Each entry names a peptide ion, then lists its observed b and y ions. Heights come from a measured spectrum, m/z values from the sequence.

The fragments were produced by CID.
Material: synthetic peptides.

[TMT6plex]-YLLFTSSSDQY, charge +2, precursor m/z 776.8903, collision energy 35
(1371.699 3) b10 | (1243.641 20) b9 | (1160.547 4) y10 |
(1128.614 21) b8 | (1047.463 11) y9 | (1041.582 37) b7 |
(954.550 48) b6 | (934.379 31) y8 | (867.518 65) b5 |
(787.310 15) y7 | (766.470 56) b4 | (686.263 100) y6 |
(619.402 64) b3 | (599.231 21) y5 | (512.199 25) y4 |
(506.318 24) b2 | (425.167 6) y3 | (393.234 8) b1 |
(310.140 8) y2

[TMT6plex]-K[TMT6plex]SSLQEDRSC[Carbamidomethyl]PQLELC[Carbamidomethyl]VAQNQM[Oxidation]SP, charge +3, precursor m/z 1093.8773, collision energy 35
(1630.756 7) y14 | (1582.781 3) b23^2 | (1539.265 9) b22^2 |
(1465.747 33) b21^2 | (1405.645 2) y12 | (1402.805 9) b8 |
(1401.718 34) b20^2 | (1347.102 3) y23^2 | (1344.696 62) b19^2 |
(1292.561 3) y11 | (1280.667 73) b18^2 | (1246.704 26) b7 |
(1245.148 100) b17^2 | (1203.528 3) y20^2 | (1195.614 25) b16^2 |
(1163.518 5) y10 | (1139.499 2) y19^2 | (1131.677 4) b6 |
(1115.599 49) b15^2 | (1074.977 1) y18^2 | (1059.057 86) b14^2 |
(1050.434 30) y9 | (1017.464 3) y17^2 | (1002.635 5) b5 |
(994.535 54) b13^2 | (937.993 31) b12^2 | (890.404 4) y8 |
(874.576 4) b4 | (873.964 4) b11^2 | (825.438 26) b10^2 |
(791.335 7) y7 | (761.492 2) b3 | (745.422 5) b9^2 |
(720.298 4) y6 | (701.906 6) b8^2 | (623.856 21) b7^2 |
(592.240 3) y5 | (587.428 4) b1 | (566.342 4) b6^2 |
(501.821 3) b5^2 | (478.197 2) y4 | (381.250 1) b3^2

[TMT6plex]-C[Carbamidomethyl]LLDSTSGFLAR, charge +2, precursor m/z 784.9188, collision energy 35
(1394.719 8) b11 | (1323.682 7) b10 | (1210.598 10) b9 |
(1179.637 17) y11 | (1066.553 20) y10 | (1063.529 10) b8 |
(1006.508 4) b7 | (953.469 20) y9 | (919.476 4) b6 |
(838.442 100) y8 | (818.428 4) b5 | (751.410 5) y7 |
(731.396 93) b4 | (650.362 4) y6 | (616.369 14) b3 |
(563.330 3) y5 | (506.309 1) y4 | (503.285 15) b2 |
(390.201 17) b1 | (376.208 1) y7^2

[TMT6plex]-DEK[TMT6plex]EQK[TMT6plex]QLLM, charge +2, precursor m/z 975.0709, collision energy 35
(1604.945 6) y9 | (1475.902 3) y8 | (1118.644 3) y7 |
(1088.599 5) b5 | (989.602 4) y6 | (960.540 11) b4 |
(900.545 100) b9^2 | (861.543 10) y5 | (844.003 82) b8^2 |
(831.498 8) b3 | (802.976 53) y9^2 | (787.461 55) b7^2 |
(738.455 14) y8^2 | (723.432 13) b6^2 | (474.240 3) b2 |
(345.197 8) b1

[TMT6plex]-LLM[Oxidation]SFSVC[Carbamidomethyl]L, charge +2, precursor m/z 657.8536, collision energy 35
(1183.605 2) b8 | (1023.575 100) b7 | (924.506 13) b6 |
(859.369 2) y7 | (837.474 26) b5 | (712.333 4) y6 |
(690.406 4) b4 | (625.301 4) y5 | (603.374 20) b3 |
(478.233 12) y4 | (456.338 4) b2 | (391.201 6) y3 |
(343.254 3) b1 | (292.133 58) y2

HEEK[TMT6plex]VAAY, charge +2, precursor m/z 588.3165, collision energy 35
(1038.567 9) y7 | (994.552 2) b7 | (909.524 21) y6 |
(852.478 1) b5 | (780.482 7) y5 | (753.409 2) b4 |
(497.780 82) b7^2 | (462.261 100) b6^2 | (455.266 1) y6^2 |
(426.742 42) b5^2 | (396.151 3) b3 | (377.208 17) b4^2 |
(267.109 11) b2 | (253.118 1) y2 | (182.081 1) y1

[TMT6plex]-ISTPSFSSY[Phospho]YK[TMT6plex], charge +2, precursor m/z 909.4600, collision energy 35
(1475.666 22) y10 | (1442.644 7) b10 | (1388.634 8) y9 |
(1287.586 65) y8 | (1279.581 2) b9 | (1190.533 14) y7 |
(1103.501 8) y6 | (1036.551 3) b8 | (956.433 22) y5 |
(949.519 6) b7 | (869.401 100) y4 | (862.487 15) b6 |
(782.369 6) y3 | (715.419 8) b5 | (694.820 1) y9^2 |
(644.297 3) y8^2 | (628.387 3) b4 | (539.339 8) y2 |
(531.334 40) b3 | (430.286 19) b2 | (376.276 14) y1 |
(343.254 24) b1

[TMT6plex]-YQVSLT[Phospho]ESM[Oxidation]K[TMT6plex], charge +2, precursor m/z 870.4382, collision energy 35
(1364.601 10) b9 | (1347.643 8) y9 | (1219.584 8) y8 |
(1217.565 6) b8 | (1130.533 16) b7 | (1120.516 38) y7 |
(1033.484 39) y6 | (1001.491 4) b6 | (920.400 9) y5 |
(820.477 69) b5 | (739.386 100) y4 | (707.393 31) b4 |
(674.325 3) y9^2 | (620.361 64) b3 | (610.343 42) y3 |
(560.762 15) y7^2 | (523.311 12) y2 | (521.292 44) b2 |
(517.246 4) y6^2 | (460.704 5) y5^2 | (393.234 20) b1 |
(376.276 64) y1

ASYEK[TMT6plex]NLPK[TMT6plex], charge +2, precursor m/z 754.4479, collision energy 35
(1349.819 25) y7 | (1132.620 9) b8 | (1057.713 4) y5 |
(1035.567 71) b7 | (922.483 36) b6 | (808.440 15) b5 |
(718.929 30) y8^2 | (700.456 27) y4 | (675.413 58) y7^2 |
(593.882 27) y6^2 | (586.413 14) y3 | (566.814 7) b8^2 |
(529.360 66) y5^2 | (473.328 100) y2 | (461.745 2) b6^2 |
(451.182 5) b4 | (376.276 38) y1

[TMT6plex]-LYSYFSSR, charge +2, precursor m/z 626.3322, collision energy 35
(1077.545 22) b7 | (990.513 37) b6 | (909.410 100) y7 |
(903.481 55) b5 | (756.413 53) b4 | (746.347 34) y6 |
(659.315 10) y5 | (593.350 30) b3 | (506.318 23) b2 |
(496.251 9) y4 | (349.183 4) y3 | (343.254 41) b1 |
(262.151 4) y2

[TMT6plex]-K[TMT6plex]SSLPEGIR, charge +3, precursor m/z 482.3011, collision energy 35
(1157.693 1) b7 | (874.576 7) b4 | (858.468 9) y8 |
(771.436 5) y7 | (761.492 2) b3 | (684.404 6) y6 |
(674.460 1) b2 | (635.892 76) b8^2 | (587.428 1) b1 |
(579.350 88) b7^2 | (571.320 42) y5 | (550.839 100) b6^2 |
(486.318 6) b5^2 | (474.267 10) y4 | (437.792 70) b4^2 |
(429.738 4) y8^2 | (386.222 4) y7^2 | (381.250 46) b3^2 |
(345.224 72) y3 | (342.706 3) y6^2 | (337.734 10) b2^2 |
(294.218 9) b1^2 | (288.203 2) y2 | (286.164 5) y5^2 |
(175.119 20) y1

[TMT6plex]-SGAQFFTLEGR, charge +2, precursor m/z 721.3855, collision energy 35
(1267.652 22) b10 | (1210.631 100) b9 | (1125.569 41) y10 |
(1081.588 28) b8 | (1068.547 12) y9 | (997.510 25) y8 |
(968.504 54) b7 | (869.452 38) y7 | (867.456 53) b6 |
(575.315 20) y5 | (573.319 85) b4 | (474.267 13) y4 |
(445.261 28) b3 | (374.224 17) b2 | (361.183 10) y3 |
(317.202 15) b1 | (232.140 44) y2

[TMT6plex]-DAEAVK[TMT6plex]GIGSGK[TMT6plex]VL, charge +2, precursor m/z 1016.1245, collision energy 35
(1687.052 4) y13 | (1616.015 3) y12 | (1486.972 9) y11 |
(1443.821 2) b11 | (1415.935 8) y10 | (1386.799 4) b10 |
(1316.867 19) y9 | (1299.767 5) b9 | (1242.746 16) b8 |
(1129.662 13) b7 | (1072.640 27) b6 | (959.609 55) y8 |
(950.577 86) b13^2 | (902.587 16) y7 | (901.043 66) b12^2 |
(844.030 100) y13^2 | (808.511 7) y12^2 | (789.503 29) y6 |
(743.990 30) y11^2 | (732.482 7) y5 | (715.382 11) b5 |
(708.471 4) y10^2 | (693.903 1) b10^2 | (658.937 7) y9^2 |
(650.387 2) b9^2 | (645.450 6) y4 | (616.314 13) b4 |
(588.428 14) y3 | (565.335 2) b7^2 | (545.277 12) b3 |
(416.234 4) b2 | (345.197 8) b1

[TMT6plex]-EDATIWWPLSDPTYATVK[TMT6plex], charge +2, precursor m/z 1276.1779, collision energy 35
(1975.964 1) b15 | (1906.031 4) y14 | (1904.927 1) b14 |
(1792.947 21) y13 | (1606.868 31) y12 | (1543.763 34) b11 |
(1428.736 3) b10 | (1420.788 99) y11 | (1341.704 5) b9 |
(1323.736 5) y10 | (1228.620 4) b8 | (1210.652 10) y9 |
(1131.567 63) b7 | (1123.620 10) y8 | (1008.593 100) y7 |
(1004.043 1) y15^2 | (945.488 67) b6 | (911.540 2) y6 |
(810.492 4) y5 | (759.409 46) b5 | (647.429 12) y4 |
(646.325 23) b4 | (576.392 6) y3 | (545.277 7) b3 |
(475.344 6) y2 | (474.240 16) b2 | (376.276 6) y1